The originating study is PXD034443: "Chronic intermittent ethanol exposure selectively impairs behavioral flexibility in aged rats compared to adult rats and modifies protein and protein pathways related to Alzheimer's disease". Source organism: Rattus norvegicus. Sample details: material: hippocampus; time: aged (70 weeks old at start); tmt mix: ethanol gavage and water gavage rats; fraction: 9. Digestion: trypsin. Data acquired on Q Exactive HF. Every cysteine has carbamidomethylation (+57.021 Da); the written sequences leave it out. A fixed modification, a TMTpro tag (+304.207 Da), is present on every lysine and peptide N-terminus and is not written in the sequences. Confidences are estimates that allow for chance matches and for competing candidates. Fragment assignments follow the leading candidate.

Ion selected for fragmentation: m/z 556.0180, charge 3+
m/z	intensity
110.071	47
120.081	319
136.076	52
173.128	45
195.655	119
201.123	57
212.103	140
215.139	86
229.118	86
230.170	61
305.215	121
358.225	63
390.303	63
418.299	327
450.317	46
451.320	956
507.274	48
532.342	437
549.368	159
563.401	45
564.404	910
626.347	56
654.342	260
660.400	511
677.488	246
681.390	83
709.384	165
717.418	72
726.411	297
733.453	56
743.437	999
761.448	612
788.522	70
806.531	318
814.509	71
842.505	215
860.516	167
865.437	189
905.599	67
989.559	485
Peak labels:
173.128  int(TV-CO)
201.123  int(TV)
229.118  int(VE)
305.215  whole tag
390.303  a1
418.299  b1
451.320  y1
532.342  b2
564.404  y2
660.400  b3
677.488  y3
733.453  a4
743.437  b4-H2O
761.448  b4
788.522  y4-H2O
806.531  y4
842.505  b5-H2O
860.516  b5
905.599  y5
989.559  b6
Leading candidate: INQTVEILK
Estimated confidence: 0.99
PTMs: only the fixed ones | Elemental formula: C63[13C]14H134N14[15N]4O21 | Precursor error: -0.0 ppm | Matched intensity: 74% | Residues whose order the peaks leave open: none